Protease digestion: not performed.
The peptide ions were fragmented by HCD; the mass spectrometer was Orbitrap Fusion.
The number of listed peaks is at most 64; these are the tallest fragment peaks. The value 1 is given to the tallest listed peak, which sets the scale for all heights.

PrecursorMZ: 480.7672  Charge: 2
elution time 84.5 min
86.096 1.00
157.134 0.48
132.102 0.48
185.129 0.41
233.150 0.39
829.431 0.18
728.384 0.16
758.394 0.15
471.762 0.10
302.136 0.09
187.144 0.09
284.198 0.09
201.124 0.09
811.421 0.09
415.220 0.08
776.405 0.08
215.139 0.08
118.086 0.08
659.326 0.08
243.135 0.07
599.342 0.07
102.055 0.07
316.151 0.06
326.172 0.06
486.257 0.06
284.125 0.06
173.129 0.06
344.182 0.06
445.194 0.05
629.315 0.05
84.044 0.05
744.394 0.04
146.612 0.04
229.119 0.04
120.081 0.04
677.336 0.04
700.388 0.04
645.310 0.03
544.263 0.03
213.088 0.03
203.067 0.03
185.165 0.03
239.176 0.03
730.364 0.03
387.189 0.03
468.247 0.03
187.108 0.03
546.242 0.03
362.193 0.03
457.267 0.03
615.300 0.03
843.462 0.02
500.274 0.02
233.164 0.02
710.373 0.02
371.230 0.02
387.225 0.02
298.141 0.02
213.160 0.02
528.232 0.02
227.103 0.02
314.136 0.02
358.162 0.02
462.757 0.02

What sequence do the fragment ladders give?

Precursor m/z 480.7672, charge 2+, neutral mass 959.520 Da.

y ions read from the C-terminal end; the starting point is water plus a proton (19.018):
y1 132.102: +113.084 = L/I
y2 233.150: +101.048 = T
y3 362.193: +129.043 = E
y ion 677.336: +315.143 = an open gap
y ion 776.405: +99.069 = V
Interval from the last y ion to the full peptide (MH+): 184.12 = a gap that could be A + L/I

Series: b; read from: N-terminus; start: a proton (1.007):
b2 185.129: +184.122 = a gap that could be A + L/I
b3 284.198: +99.069 = V
b4 371.230: +87.032 = S
b5 486.257: +115.027 = D
b6 599.342: +113.085 = L/I
b7 728.384: +129.042 = E
b8 829.431: +101.047 = T
From the last b ion to the whole peptide (MH+, less water): 113.09 = L/I

So far the sequence reads <gap 184.122>VSDLETL, with masses in place of the unread parts. Leu and Ile weigh the same, so both are written L.

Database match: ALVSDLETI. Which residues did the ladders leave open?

AL accounts for the 184.122 gap (calc. 184.121).
The whole peptide comes to 959.518 Da, against 959.520 measured.

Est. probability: 99%
What each peak is: 84.044 = imm E-H2O | 86.096 = imm L/I | 102.055 = imm E | 132.102 = y1 | 157.134 = a2 | 185.129 = b2 | 185.165 = internal LV-CO | 187.108 = internal VS | 201.124 = internal DL-CO | 203.067 = internal SD | 213.160 = internal LV | 215.139 = y2-H2O | 229.119 = internal DL | 233.150 = y2 | 243.135 = internal LE | 284.125 = internal VSD-H2O | 284.198 = b3 | 298.141 = internal SDL-H2O | 302.136 = internal VSD | 316.151 = internal SDL | 344.182 = y3-H2O | 358.162 = internal DLE | 362.193 = y3 | 371.230 = b4 | 415.220 = internal LVSD | 445.194 = internal SDLE | 457.267 = y4-H2O | 468.247 = b5-H2O | 471.762 = precursor-H2O 2+ | 486.257 = b5 | 599.342 = b6 | 659.326 = y6-H2O | 677.336 = y6 | 700.388 = a7 | 710.373 = b7-H2O | 728.384 = b7 | 758.394 = y7-H2O | 776.405 = y7 | 811.421 = b8-H2O | 829.431 = b8